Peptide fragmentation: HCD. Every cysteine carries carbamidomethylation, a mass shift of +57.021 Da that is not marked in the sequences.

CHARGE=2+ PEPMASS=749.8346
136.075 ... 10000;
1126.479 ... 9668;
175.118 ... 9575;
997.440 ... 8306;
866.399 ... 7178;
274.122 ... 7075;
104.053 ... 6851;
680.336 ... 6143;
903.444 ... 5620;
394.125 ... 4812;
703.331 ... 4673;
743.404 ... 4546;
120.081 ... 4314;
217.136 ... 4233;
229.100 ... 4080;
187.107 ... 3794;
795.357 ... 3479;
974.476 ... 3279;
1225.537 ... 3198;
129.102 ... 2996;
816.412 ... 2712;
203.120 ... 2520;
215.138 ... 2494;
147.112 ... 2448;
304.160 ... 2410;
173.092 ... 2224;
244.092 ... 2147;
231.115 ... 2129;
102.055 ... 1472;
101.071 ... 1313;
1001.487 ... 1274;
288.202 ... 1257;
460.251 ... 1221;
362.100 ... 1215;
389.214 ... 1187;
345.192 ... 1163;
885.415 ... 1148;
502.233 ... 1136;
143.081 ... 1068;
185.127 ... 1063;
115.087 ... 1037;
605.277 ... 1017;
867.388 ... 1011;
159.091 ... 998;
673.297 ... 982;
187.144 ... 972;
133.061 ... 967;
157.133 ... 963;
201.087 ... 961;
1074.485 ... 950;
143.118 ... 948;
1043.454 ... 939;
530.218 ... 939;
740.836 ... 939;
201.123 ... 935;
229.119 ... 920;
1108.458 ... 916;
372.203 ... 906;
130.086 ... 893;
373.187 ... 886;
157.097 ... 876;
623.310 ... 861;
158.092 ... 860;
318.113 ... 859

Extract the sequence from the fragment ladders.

The precursor is at m/z 749.8346, its charge is 2+, and its neutral mass is 1497.655 Da.

The y-ion series, read from the C-terminus, with a start of 19.018 (water plus a proton):
y1 175.118: +156.100 = R
y3 389.214: +214.096 = a gap that fits D + V (order open)
y4 460.251: +71.037 = A
y5 623.310: +163.059 = Y
y6 680.336: +57.026 = G
y7 795.357: +115.021 = D
y8 866.399: +71.042 = A
y9 997.440: +131.041 = M
y10 1126.479: +129.039 = E
y11 1225.537: +99.058 = V
From the final y ion to the whole peptide (MH+): 273.12 = a gap that fits C(+57.02) + L/I, or S + W (order open)

b ladder (N-terminus first), start = proton (1.007):
b2 143.081: +142.074 = tentatively A + A
b3 274.122: +131.041 = M
b4 373.187: +99.065 = V
b5 502.233: +129.046 = E

From these steps alone: <gap 142.074>MVEMADGYA<gap 214.096>R.

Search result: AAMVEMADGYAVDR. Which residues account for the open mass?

142.074 Da is AA, whose residues add up to 142.074.
214.096 Da is VD, whose residues add up to 214.095.
The peptide's calculated mass is 1497.659 Da.

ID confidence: 99%
What each peak is: 175.118 (y1), 389.214 (y3), 460.251 (y4), 623.310 (y5), 680.336 (y6), 795.357 (y7), 866.399 (y8), 997.440 (y9), 1126.479 (y10), 1225.537 (y11), 143.081 (b2), 274.122 (b3), 373.187 (b4), 502.233 (b5), 158.092 (y1-NH3), 1108.458 (y10-H2O), 115.087 (a2), 345.192 (a4), 740.836 (precursor-H2O²⁺), 201.123 (int(VE-CO)), 203.120 (int(MV-CO)), 229.119 (int(VE)), 231.115 (int(MV)), 244.092 (int(ADG)), 318.113 (int(MAD)), 102.055 (immonium E), 104.053 (immonium M), 136.075 (immonium Y)